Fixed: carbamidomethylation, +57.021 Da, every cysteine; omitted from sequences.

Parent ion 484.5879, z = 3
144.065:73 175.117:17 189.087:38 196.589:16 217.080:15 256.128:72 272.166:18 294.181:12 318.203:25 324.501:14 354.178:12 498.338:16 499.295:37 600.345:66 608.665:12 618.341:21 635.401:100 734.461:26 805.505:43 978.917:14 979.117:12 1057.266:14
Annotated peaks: y1 +R 175.117 | y2 +P 272.166 | y4 +IL 498.338 | y5 +H 635.401 | y5^2 318.203 | y6 +V 734.461 | y7 +A 805.505 | y11^2 618.341 | b2 +DT 217.080 | a2 189.087
ID: DTDDSLAVHILPR
Probability: 99%
Formula: C62H102N18O22; Calculated monoisotopic mass: 1450.7416 Da; Bonds covered: 7 of 12; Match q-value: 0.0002; Protein match: AF4/FMR2 C-terminal homology domain-containing protein (affl-2, Q95XW7); Position in protein: 491-503; Observed mass: 1450.742 Da

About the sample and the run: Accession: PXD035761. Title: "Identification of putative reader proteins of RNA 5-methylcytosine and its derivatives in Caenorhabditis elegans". The biological source of the sample is Caenorhabditis elegans. Proteolysis was carried out with trypsin. The peptides were measured on Q Exactive. Peaks come from MaxQuant's processed lists, in which most multiply charged fragments are given as 1+.